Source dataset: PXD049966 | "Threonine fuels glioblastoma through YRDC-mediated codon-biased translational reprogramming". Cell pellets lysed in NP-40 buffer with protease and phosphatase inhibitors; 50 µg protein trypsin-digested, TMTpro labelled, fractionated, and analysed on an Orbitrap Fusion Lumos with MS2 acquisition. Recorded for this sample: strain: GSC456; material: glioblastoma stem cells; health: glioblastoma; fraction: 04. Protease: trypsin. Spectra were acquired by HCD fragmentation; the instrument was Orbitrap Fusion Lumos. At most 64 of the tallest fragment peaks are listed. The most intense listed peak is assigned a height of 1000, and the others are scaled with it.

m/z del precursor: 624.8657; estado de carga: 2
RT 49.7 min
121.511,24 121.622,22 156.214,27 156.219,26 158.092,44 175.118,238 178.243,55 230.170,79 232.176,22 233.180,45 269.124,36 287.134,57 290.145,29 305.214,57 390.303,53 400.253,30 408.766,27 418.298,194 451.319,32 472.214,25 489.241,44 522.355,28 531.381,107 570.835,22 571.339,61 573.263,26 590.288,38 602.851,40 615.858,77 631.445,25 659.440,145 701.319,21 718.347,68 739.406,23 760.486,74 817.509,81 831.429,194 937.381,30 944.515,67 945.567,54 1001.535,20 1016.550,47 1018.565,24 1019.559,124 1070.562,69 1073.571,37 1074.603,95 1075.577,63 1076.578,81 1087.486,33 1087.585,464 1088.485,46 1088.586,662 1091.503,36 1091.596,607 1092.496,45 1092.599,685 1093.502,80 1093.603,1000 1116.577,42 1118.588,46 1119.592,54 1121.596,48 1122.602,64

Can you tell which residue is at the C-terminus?
R (arginine).

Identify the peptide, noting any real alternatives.
[TMTpro]-LLQTGQER
Match probability: 99%

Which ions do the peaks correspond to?
158.092 → y1-NH3
175.118 → y1
287.134 → y2-NH3
305.214 → cleaved tag
390.303 → a1
418.298 → b1
472.214 → y4-NH3
489.241 → y4
531.381 → b2
573.263 → y5-NH3
590.288 → y5
615.858 → parent-H2O^2
631.445 → a3
659.440 → b3
701.319 → y6-NH3
718.347 → y6
760.486 → b4
817.509 → b5
831.429 → y7
945.567 → b6
1074.603 → b7

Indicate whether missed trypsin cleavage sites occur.
No, none.

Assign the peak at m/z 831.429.
The ion y7 accounts for m/z 831.429: the last 7 residues (LQTGQER), charge 1+.